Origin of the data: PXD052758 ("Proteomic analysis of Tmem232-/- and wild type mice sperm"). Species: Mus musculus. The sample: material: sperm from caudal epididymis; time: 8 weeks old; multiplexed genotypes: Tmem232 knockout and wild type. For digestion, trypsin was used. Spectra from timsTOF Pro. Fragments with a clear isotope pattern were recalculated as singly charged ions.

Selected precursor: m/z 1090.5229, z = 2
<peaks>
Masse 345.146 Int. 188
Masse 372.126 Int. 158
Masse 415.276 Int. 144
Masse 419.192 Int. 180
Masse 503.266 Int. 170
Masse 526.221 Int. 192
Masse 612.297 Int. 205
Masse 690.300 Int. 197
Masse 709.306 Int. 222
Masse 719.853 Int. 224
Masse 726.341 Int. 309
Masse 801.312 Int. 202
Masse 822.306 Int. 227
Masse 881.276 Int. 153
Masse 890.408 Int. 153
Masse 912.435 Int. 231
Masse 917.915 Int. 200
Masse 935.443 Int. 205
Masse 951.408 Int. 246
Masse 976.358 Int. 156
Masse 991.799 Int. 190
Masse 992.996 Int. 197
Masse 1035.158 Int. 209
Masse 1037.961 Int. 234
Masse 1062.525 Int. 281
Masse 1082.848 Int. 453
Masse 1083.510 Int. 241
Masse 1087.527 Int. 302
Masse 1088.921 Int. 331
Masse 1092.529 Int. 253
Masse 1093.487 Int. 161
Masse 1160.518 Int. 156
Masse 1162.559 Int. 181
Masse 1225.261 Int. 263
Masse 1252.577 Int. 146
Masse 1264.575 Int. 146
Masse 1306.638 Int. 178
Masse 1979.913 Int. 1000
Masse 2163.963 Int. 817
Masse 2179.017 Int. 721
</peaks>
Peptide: LSPGGAEMFQVQDMVVSQEK
Conf.: 90%
Modified residues: none
Calculated mass: 2179.0289 Da
Share of listed intensity explained: 17%
Backbone bonds with an ion: 5 of 19
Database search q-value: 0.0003
From protein: Integrin alpha-9 (Itga9, B8JK39)
Residues: 834-853
Organism: Mus musculus
Order not fixed by the main ion series: L1-S2, P3-E7, M8-F9, V11-Q12, D13-K20
Ion assignments:
mz,ion
1979.91,y18
612.30,b7
935.44,y8
1162.56,y10
890.41,b9